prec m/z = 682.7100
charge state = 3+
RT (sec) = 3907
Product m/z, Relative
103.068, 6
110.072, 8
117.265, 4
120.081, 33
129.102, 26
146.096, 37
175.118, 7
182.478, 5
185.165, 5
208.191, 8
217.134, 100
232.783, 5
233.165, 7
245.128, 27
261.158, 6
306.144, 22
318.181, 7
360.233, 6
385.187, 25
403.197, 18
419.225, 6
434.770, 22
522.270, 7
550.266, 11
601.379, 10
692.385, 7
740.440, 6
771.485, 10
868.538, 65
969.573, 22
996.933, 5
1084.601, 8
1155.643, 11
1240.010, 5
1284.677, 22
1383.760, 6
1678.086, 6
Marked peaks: imm(F) = 120.081 | y1-H2O+ = 129.102 | a2+ = 217.134 | int. FI-CO = 233.165 | b2+ = 245.128 | int. FI = 261.158 | int. FTG = 306.144 | a3+ = 318.181 | y3+ = 360.233 | b4-H2O+ = 385.187 | b4+ = 403.197 | y8++ = 434.770 | a5+ = 522.270 | b5+ = 550.266 | y5+ = 601.379 | y13++ = 692.385 | y7+ = 771.485 | y8+ = 868.538 | y9+ = 969.573 | y10+ = 1084.601 | y11+ = 1155.643 | y12+ = 1284.677 | y13+ = 1383.760
Proposed peptides:
  [+26.0157]-AFTGFIVEADTPGIQIGRK - highly likely, 90%
Modified residues: an acetaldehyde adduct on the N-terminus
Calculated monoisotopic mass: 2045.0946 Da
Mass error: +6.6 ppm
Matched intensity: 81%
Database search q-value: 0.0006
Neutral mass: 2045.108 Da

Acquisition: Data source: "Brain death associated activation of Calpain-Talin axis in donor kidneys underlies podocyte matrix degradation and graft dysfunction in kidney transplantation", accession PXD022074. The sample was sourced from Homo sapiens. Recorded for this sample: run type: fraction series; material: kidney cortex biopsy, pooled; fraction: gel slice 15. Proteins were subjected to digestion with trypsin. Instrument = Q Exactive HF.